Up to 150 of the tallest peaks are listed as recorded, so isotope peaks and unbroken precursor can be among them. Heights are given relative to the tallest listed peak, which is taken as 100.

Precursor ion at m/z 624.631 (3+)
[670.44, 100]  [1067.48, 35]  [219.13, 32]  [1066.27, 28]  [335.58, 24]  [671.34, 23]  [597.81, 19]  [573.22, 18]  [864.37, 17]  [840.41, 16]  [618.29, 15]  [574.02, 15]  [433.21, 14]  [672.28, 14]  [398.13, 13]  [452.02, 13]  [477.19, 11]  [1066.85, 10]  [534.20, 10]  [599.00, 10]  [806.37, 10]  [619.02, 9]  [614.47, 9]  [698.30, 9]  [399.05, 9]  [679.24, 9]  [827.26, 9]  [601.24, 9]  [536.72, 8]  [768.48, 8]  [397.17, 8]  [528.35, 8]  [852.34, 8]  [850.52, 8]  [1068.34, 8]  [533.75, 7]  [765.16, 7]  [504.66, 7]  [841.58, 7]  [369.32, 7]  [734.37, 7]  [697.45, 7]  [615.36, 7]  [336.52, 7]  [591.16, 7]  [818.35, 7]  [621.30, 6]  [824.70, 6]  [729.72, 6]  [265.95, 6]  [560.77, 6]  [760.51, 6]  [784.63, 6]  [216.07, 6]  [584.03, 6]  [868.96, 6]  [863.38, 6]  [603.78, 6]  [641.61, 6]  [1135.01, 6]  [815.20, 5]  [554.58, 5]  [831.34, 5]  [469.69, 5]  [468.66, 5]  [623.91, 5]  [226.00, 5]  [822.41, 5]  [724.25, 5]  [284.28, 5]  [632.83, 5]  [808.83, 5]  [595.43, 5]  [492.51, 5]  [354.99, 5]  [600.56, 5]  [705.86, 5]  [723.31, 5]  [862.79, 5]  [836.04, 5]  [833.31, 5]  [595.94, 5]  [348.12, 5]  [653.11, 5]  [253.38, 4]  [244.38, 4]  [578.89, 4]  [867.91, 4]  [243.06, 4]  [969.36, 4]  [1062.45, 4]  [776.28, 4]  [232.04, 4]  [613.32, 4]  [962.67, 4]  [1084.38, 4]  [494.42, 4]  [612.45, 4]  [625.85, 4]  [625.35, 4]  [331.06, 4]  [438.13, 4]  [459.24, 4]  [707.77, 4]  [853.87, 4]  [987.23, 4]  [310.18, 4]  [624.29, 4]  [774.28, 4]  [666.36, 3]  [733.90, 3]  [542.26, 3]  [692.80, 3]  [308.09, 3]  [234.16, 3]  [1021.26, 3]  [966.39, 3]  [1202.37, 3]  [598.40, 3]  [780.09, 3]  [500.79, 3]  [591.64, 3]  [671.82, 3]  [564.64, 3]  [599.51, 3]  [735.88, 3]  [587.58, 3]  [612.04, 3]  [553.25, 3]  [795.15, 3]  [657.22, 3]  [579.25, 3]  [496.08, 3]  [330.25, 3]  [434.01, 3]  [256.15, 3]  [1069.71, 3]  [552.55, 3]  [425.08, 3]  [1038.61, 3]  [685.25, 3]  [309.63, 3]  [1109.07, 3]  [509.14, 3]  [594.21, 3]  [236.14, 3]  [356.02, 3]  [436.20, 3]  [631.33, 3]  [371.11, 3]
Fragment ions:
b2	219.13
b3	348.12
y11^2	534.20
b10-17^2 or b10-18^2	536.72
y6 or b5-18	573.22
b5	591.16
y12^2	597.81
prec-18^3	619.02
y7	670.44
y7 13C	671.34
b7 or b15^2	806.37
y16^2	827.26
y9	840.41
y9 13C	841.58
Plausible peptides: {"M(+15.99)AENESKPEGLPPSQGGK": "99%"}
Molecular formula: C77H126N22O30S | Explained intensity: 25% | Precursor neutral mass: 1870.871 Da

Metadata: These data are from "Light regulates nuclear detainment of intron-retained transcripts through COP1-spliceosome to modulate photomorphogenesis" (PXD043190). Organism(s): Arabidopsis thaliana. Sample conditions: genotype: DCS5 overexpression (YFP tag); treatment: immunoprecipitation bait DCS5 (YFP tag). Proteins were digested with trypsin. The instrument was Orbitrap Fusion, and the fragmentation method was HCD. Fragment m/z values are accurate only to about 0.5.